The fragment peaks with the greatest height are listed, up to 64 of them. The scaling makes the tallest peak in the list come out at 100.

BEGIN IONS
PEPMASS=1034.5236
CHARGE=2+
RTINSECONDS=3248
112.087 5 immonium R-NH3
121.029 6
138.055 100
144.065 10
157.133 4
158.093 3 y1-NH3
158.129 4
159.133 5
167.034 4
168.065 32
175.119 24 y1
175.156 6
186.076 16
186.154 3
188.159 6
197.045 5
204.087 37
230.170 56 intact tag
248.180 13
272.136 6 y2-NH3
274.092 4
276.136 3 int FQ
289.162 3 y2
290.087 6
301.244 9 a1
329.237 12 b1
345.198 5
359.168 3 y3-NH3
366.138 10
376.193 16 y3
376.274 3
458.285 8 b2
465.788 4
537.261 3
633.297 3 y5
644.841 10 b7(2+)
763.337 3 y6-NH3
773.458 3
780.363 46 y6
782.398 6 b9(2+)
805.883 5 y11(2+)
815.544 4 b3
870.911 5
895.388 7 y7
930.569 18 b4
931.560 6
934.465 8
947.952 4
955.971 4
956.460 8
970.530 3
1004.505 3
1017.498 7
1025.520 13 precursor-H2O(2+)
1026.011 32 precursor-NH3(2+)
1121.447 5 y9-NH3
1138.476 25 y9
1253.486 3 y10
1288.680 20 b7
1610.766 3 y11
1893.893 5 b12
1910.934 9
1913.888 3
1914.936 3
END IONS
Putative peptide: [+229.1629]-VEK[+229.1629]DNEDFQESNR, confident
PTMs: a TMT 6/10/11-plex tag on the N-terminus and a TMT 6/10/11-plex tag on K3
Elemental formula: C81[13C]8H140N22[15N]2O32
Calculated monoisotopic mass: 2067.0275 Da
Error: +2.5 ppm
Share of listed intensity explained: 50%
Bonds covered: 11 of 12
Protein match: ferroxidase (CP, A0A3Q1NJB1)
Residues: 246-258
Measured neutral mass: 2067.033 Da
Order not fixed by the main ion series: N5-E6

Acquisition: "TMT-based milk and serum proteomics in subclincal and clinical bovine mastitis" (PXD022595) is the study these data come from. Taxonomy: Bos taurus. Sample conditions: material: serum. Digestion protease: trypsin. Spectra were acquired on Q Exactive.